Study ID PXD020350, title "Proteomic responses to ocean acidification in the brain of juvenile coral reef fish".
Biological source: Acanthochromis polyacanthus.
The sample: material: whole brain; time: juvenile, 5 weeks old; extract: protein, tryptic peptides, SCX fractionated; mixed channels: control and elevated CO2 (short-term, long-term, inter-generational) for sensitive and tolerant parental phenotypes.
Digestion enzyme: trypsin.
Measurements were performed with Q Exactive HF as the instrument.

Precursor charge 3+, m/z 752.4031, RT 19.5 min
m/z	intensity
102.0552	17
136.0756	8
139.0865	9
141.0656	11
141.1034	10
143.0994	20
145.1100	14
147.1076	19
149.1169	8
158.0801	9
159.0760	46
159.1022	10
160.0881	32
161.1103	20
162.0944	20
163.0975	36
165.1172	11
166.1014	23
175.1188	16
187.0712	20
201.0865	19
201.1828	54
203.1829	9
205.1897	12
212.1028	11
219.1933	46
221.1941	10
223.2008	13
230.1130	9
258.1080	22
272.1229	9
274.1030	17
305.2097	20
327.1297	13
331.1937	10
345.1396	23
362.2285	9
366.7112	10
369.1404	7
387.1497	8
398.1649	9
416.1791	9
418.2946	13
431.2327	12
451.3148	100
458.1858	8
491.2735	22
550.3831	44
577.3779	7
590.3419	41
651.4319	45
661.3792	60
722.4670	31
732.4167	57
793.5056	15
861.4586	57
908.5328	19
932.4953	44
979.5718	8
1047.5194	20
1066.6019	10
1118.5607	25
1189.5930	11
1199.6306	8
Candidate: [+304.2054]-GEVAAEAN[+0.9840]AASADAATVK[+304.2054]
Conf.: very high, 99%
Alternative assignments: none in contention
Modified residues: an iTRAQ 8-plex tag on the N-terminus, deamidation on N8 and an iTRAQ 8-plex tag on K18
Formula: C81[13C]14H159N25[15N]2O35
Calculated monoisotopic mass: 2254.1902 Da
Error: -1.2 ppm
Explained intensity: 62%
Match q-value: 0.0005
Taxon: Acanthochromis polyacanthus
Residues whose order the peaks leave open: none
Identified fragments: 102.0552 (imm. E), 141.0656 (AS-H2O internal), 159.0760 (AS internal), 187.0712 (AN[+0.9840] internal), 201.0865 (AE internal), 212.1028 (AAS-H2O internal), 230.1130 (AAS internal), 258.1080 (AN[+0.9840]A internal), 272.1229 (AAE internal), 274.1030 (SAD internal), 305.2097 (cleaved tag), 345.1396 (N[+0.9840]AAS internal), 362.2285 (b1), 387.1497 (AEAN[+0.9840] internal), 451.3148 (y1), 491.2735 (b2), 550.3831 (y2), 590.3419 (b3), 651.4319 (y3), 661.3792 (b4), 722.4670 (y4), 732.4167 (b5), 793.5056 (y5), 861.4586 (b6), 908.5328 (y6), 932.4953 (b7), 979.5718 (y7), 1047.5194 (b8), 1066.6019 (y8), 1118.5607 (b9), 1189.5930 (b10)